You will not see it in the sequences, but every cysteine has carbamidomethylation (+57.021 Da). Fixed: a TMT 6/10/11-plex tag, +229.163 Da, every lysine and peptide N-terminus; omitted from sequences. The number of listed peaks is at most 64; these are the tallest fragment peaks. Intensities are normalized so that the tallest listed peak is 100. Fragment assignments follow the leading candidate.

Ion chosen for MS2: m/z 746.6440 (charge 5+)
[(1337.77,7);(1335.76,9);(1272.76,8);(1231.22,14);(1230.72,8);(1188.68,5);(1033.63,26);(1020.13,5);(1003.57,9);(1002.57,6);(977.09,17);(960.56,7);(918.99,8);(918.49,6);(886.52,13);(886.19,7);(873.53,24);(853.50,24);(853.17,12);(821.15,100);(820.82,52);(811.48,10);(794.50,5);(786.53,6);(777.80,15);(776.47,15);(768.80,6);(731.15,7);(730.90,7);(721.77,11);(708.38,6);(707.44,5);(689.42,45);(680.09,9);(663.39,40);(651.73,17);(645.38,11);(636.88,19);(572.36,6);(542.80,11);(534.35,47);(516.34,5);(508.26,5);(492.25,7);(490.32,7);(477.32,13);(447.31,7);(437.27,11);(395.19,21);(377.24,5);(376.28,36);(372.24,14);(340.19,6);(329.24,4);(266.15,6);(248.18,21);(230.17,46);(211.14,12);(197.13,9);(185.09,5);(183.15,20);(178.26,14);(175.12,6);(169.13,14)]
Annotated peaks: y1 +K 376.28; y2 +T 477.32; y3 +G 534.35; y4 +E 663.39; y5 +L 776.47; y6 +P 873.53; y6^2 437.27; y7 +S 960.56; b6^2 572.36; b7 +E 1272.76; b7^2 636.88; b11^2 977.09; b11^3 651.73; b12^2 +L 1033.63; b12^3 689.42; b13^3 +P 721.77; b15^3 +PA 777.80; b16^2 +E 1230.72; b16^3 820.82; b17^3 +P 853.17; b18^3 +V 886.19; y3-H2O 516.34; y4-H2O 645.38; internal PV-CO 169.13; internal LP-CO 183.15; internal SP 185.09; internal PV 197.13; internal LP 211.14; internal PPA 266.15; internal ELP 340.19; internal PPAE 395.19; internal PPAEP 492.25; internal PPKEL 794.50; intact tag 230.17; b16^3 M+1 821.15; b17^3 M+1 853.50; b18^3 M+1 886.52; b16^2 M+1 1231.22
Peptide: TLVNKEEPPKELPPAEPVLSPLEGTK
Conf.: 99%
Mods: only the fixed ones; Theoretical neutral mass: 3728.1787 Da; Mass error: +1.3 ppm; Intensity explained: 79%; Order taken from the database: T1-E6, P8-E11, P14-A15

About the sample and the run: The sample comes from Cricetulus griseus. Sample details: tmt channels: CHO-K1-IgG cells, CHL-YN-IgG cells, lung tissue (triplicates); fraction: 12. Protein digestion was performed with trypsin. How were the spectra acquired? On Orbitrap Fusion Lumos, using HCD.